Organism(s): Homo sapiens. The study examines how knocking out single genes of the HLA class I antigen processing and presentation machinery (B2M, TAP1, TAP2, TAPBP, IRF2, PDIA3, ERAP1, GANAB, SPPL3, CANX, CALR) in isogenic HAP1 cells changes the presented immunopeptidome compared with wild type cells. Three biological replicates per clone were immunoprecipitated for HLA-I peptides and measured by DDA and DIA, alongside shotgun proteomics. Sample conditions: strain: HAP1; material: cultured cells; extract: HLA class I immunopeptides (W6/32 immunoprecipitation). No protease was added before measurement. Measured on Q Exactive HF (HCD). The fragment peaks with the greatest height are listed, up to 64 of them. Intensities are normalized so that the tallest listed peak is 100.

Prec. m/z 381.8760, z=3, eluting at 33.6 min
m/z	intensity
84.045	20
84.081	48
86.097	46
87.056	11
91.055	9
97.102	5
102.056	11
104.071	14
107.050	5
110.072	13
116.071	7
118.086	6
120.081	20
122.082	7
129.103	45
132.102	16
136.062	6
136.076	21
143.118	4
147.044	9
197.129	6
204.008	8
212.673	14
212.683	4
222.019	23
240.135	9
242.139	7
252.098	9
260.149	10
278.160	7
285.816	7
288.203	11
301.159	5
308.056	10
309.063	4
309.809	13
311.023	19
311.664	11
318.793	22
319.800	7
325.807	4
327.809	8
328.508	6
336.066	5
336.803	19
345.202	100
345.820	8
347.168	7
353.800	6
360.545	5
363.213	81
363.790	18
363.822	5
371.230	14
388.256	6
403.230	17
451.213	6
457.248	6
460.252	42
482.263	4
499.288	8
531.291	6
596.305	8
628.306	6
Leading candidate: KELQNAGDRL (0.99)
Chemical formula: C47H82N16O17; Calculated monoisotopic mass: 1142.6044 Da; Error: +1.6 ppm; Explained intensity: 30%; Backbone bonds with an ion: 7 of 9; From protein: Plectin (PLEC, Q15149); Order not shown by the fragments: K1-L3
What each peak is:
84.045: immonium E-H2O
84.081: immonium K-NH3
86.097: immonium L/I
87.056: immonium N
102.056: immonium E
132.102: y1
240.135: b2-H2O
288.203: y2
371.230: b3
403.230: y3
460.252: y4
482.263: b4-NH3
499.288: b4
531.291: y5
596.305: b5-NH3
628.306: y6-NH3